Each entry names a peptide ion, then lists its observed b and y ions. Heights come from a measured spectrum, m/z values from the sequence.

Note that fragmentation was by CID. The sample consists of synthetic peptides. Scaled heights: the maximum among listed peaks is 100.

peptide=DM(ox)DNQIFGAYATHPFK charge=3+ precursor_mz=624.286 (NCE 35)
263.07 6 b2
378.10 3 b3
391.23 8 y3
432.22 4 y7²⁺
467.74 3 y8²⁺
492.14 1 b4
496.25 8 y9²⁺
528.29 2 y4
569.79 18 y10²⁺
629.34 2 y5
690.36 8 y12²⁺
700.38 8 y6
733.28 5 b6
740.81 3 b13²⁺
747.38 23 y13²⁺
804.89 100 y14²⁺
862.87 1 b15²⁺
863.44 9 y7
880.35 1 b7
934.48 2 y8
937.37 2 b8
991.50 6 y9
1008.41 4 b9
1138.57 3 y10

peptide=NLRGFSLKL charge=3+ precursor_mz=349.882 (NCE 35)
132.10 2 y1
228.13 11 b2
230.66 11 y4²⁺
260.20 2 y2
294.67 9 b5²⁺
304.19 14 y5²⁺
332.71 38 y6²⁺
338.18 100 b6²⁺
373.28 12 y3
410.76 61 y7²⁺
458.77 9 b8²⁺
460.31 30 y4
467.30 43 y8²⁺
588.33 2 b5

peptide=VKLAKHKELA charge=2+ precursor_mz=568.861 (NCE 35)
203.14 1 y2
228.17 6 b2
341.25 13 b3
412.29 8 b4
455.28 17 y8²⁺
460.28 10 y4
467.80 24 b8²⁺
519.33 29 y9²⁺
524.34 100 b9²⁺
540.39 20 b5
597.34 17 y5
677.45 1 b6
725.43 7 y6
796.47 11 y7
805.54 9 b7
909.55 37 y8
934.58 4 b8

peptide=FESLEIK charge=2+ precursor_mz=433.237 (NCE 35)
147.11 4 y1
260.20 20 y2
277.12 48 b2
364.15 4 b3
389.24 4 y3
502.32 4 y4
589.36 100 y5
606.28 8 b5
718.40 7 y6
719.36 6 b6

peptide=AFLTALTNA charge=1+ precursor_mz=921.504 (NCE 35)
305.15 2 y3
418.23 6 y4
433.24 6 b4
489.27 7 y5
504.28 21 b5
590.31 22 y6
617.37 73 b6
703.40 15 y7
718.41 100 b7
832.46 70 b8
850.47 15 y8

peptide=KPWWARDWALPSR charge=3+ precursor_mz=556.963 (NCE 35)
175.12 1 y1
226.15 4 b2
359.20 6 y3
412.23 1 b3
413.23 2 b6²⁺
470.74 7 b7²⁺
472.29 5 y4
500.77 2 y8²⁺
536.29 5 y9²⁺
543.32 4 y5
599.30 1 b9²⁺
629.33 28 y10²⁺
655.84 4 b10²⁺
704.37 1 b11²⁺
722.37 40 y11²⁺
729.40 8 y6
747.89 3 b12²⁺
770.89 100 y12²⁺

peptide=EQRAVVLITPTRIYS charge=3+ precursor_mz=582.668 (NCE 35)
243.13 1 b4²⁺
269.11 8 y2
342.20 2 b6²⁺
368.70 24 y6²⁺
382.20 2 y3
398.74 17 b7²⁺
419.23 17 y7²⁺
455.28 53 b8²⁺
475.77 8 y8²⁺
485.25 1 b4
505.80 100 b9²⁺
532.31 5 y9²⁺
538.30 9 y4
554.33 61 b10²⁺
604.85 2 b11²⁺
631.38 3 y11²⁺
639.35 3 y5
666.90 1 y12²⁺
682.90 6 b12²⁺
683.38 9 b6
736.40 80 y6
739.45 63 b13²⁺
744.95 1 y13²⁺
796.47 14 b7
820.98 19 b14²⁺
837.45 32 y7
909.55 11 b8
950.53 6 y8
1010.60 8 b9

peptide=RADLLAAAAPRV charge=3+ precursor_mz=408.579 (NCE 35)
186.12 2 y3²⁺
221.64 4 y4²⁺
228.15 2 b2
257.16 9 y5²⁺
285.17 6 b5²⁺
292.68 23 y6²⁺
320.69 33 b6²⁺
328.20 21 y7²⁺
343.17 7 b3
356.21 96 b7²⁺
371.24 100 y3
384.74 7 y8²⁺
391.73 89 b8²⁺
427.25 63 b9²⁺
441.28 1 y9²⁺
442.28 55 y4
456.26 8 b4
498.80 21 y10²⁺
513.31 57 y5
553.83 25 b11²⁺
569.34 32 b5
584.35 17 y6
640.38 36 b6
655.39 13 y7
711.41 21 b7
782.45 6 b8

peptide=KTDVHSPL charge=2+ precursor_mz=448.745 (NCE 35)
229.15 100 y2
230.15 15 b2
316.19 42 y3
334.67 6 b6²⁺
345.18 76 b3
383.20 24 b7²⁺
384.70 6 y7²⁺
552.31 12 y5
581.30 48 b5
667.34 12 y6
668.34 82 b6
768.39 36 y7

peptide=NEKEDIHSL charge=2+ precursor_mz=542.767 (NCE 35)
219.13 12 y2
244.09 16 b2
251.12 20 b4²⁺
356.19 22 y3
357.18 4 y6²⁺
372.19 4 b3
421.22 29 y7²⁺
433.70 63 b7²⁺
469.28 92 y4
477.22 61 b8²⁺
485.75 37 y8²⁺
501.23 10 b4
584.30 12 y5
616.26 100 b5
713.35 29 y6
729.34 24 b6
841.44 33 y7
866.40 20 b7

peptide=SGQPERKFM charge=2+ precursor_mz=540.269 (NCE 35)
273.12 6 b3
297.13 10 y2
392.21 1 b7²⁺
404.21 22 y6²⁺
425.22 3 y3
465.74 72 b8²⁺
468.24 2 y7²⁺
496.75 6 y8²⁺
499.21 6 b5
581.32 15 y4
655.32 4 b6
710.37 3 y5
783.41 24 b7
807.42 100 y6
930.48 2 b8